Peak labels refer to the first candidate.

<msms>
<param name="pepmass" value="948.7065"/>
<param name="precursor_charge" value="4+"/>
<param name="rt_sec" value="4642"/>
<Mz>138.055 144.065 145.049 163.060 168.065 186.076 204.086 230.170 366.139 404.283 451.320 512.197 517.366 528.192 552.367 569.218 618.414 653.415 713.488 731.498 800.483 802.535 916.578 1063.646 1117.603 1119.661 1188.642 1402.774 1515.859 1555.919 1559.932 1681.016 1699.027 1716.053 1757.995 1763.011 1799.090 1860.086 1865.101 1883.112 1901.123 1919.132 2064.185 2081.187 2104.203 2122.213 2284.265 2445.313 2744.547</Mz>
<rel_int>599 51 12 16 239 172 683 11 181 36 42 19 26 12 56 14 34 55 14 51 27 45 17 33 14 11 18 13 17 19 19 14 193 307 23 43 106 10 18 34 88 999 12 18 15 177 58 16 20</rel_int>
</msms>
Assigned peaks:
ion	m/z
y1	451.320
y2	552.367
y3	653.415
y4	800.483
b1	404.283
b2	517.366
b3	618.414
b4	731.498
b5	802.535
b6	916.578
b7	1063.646
b4-H2O	713.488
HexNAc fragment	138.055
HexNAc fragment	144.065
HexNAc-2H2O	168.065
HexNAc-H2O	186.076
HexNAc	204.086
HexHexNAc	366.139
Hex2HexNAc	528.192
Y0	1716.053
Y1	1919.132
Y2	2122.213
Y3	2284.265
Proposed sequence: (tmtpro)-VLTLANFTTK(tmtpro) with an N-glycan of about 2076 Da, composition not settled
Assignment confidence: strong, 90%
Neutral mass: 3790.797 Da

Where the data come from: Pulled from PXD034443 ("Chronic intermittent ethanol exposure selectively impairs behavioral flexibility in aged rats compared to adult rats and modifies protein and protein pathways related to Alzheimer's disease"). Taxonomy: Rattus norvegicus. The protein sample was treated with trypsin for digestion. Instrument = Q Exactive HF.